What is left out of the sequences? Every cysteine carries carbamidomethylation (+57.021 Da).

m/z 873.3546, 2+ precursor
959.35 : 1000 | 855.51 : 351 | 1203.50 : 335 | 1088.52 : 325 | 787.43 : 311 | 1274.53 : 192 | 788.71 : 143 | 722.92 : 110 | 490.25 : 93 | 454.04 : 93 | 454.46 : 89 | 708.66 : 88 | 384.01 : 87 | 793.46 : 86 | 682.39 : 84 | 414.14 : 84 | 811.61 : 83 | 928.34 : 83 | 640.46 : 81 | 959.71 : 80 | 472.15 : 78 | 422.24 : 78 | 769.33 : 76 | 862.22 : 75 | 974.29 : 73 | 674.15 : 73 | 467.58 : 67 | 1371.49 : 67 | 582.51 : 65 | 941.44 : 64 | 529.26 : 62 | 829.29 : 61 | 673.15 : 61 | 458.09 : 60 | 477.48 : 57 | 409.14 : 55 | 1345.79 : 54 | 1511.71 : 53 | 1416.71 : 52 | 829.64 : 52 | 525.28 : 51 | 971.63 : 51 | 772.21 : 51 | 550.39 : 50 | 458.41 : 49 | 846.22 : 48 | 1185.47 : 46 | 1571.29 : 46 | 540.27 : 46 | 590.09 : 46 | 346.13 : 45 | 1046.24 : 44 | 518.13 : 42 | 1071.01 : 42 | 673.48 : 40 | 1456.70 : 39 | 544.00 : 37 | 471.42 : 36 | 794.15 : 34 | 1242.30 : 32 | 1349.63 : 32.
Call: EAEAAADEPQDEEADR (confident, 99%)
Modifications: none
Calculated mass: 1744.7024 Da
Matched intensity: 49%
Cleavages seen: 9 of 15
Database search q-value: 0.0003
Protein match: RNA helicase (AB1Y20_006806, A0AB34J2V6)
Ions assigned: {"490.25": "y4", "862.22": "y7", "959.35": "y8", "1088.52": "y9", "1203.50": "y10", "1274.53": "y11", "673.48": "y12^2+", "1416.71": "y13", "708.66": "y13^2+", "787.43": "b8", "1456.70": "b14", "941.44": "y8-H2O", "1185.47": "y10-H2O", "454.04": "b5-H2O", "525.28": "b6-H2O", "640.46": "b7-H2O", "769.33": "b8-H2O"}

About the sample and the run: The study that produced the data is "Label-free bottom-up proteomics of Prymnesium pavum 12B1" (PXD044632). The specimen is from Prymnesium parvum. Sample conditions: strain: 12B1; material: lyophilized cell pellet; extract: tryptic peptides (urea/SDS lysate). The digestion used trypsin. Tandem mass spectra were obtained on Orbitrap Fusion by means of CID fragmentation. Fragments were measured at unit resolution, so match them within 0.5 m/z.